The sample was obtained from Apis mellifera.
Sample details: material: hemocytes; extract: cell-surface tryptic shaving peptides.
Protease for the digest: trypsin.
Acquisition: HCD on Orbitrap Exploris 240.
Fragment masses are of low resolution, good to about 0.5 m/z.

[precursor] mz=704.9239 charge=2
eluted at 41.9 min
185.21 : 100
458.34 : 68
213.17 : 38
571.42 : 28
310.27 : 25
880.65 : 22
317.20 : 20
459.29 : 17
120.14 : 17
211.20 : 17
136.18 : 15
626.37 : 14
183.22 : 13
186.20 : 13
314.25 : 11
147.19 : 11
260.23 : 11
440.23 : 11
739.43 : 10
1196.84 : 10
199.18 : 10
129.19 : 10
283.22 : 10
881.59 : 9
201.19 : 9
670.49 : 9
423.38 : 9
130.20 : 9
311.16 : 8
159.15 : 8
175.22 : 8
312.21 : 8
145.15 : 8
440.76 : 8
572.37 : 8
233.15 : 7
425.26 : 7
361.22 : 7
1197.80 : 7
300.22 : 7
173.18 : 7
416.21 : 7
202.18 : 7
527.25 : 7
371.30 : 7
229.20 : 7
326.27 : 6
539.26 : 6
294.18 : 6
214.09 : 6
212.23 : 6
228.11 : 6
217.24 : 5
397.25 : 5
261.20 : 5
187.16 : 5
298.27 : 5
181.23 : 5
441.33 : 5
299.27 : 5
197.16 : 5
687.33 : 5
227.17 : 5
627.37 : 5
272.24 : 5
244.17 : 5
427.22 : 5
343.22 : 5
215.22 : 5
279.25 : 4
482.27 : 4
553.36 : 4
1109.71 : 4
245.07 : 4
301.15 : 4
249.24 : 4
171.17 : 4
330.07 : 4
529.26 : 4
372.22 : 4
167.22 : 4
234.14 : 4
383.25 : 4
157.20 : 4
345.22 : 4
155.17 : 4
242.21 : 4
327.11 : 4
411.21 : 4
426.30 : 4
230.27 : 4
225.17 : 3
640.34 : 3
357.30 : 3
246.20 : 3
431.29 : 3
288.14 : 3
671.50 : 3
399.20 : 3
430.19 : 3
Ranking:
1. VISGGDPLVIPTLK	0.99
PTMs: none | Chemical formula: C65H113N15O19 | Monoisotopic mass: 1407.8337 Da | Mass error: -0.3 ppm | Share of listed intensity explained: 48% | Cleavages seen: 11 of 13 | Source protein: Presequence protease, mitochondrial (413657, A0A7M7H675) | Protein's organism: Apis mellifera | Termini: one end was not made by the enzyme
Peaks accounted for: 129.19: y1-H2O+ | 147.19: y1+ | 185.21: a2+ | 213.17: b2+ | 242.21: y2-H2O+ | 260.23: y2+ | 272.24: a3+ | 283.22: b3-NH3+ | 300.22: b3+ | 357.30: b4+ | 361.22: y3+ | 440.23: y4-H2O+ | 458.34: y4+ | 459.29: y4+ 13C | 529.26: b6+ | 553.36: y5-H2O+ | 571.42: y5+ | 572.37: y5+ 13C | 626.37: b7+ | 627.37: b7+ 13C | 670.49: y6+ | 671.50: y6+ 13C | 739.43: b8+ | 880.65: y8+ | 881.59: y8+ 13C | 1109.71: y11+ | 1196.84: y12+ | 1197.80: y12+ 13C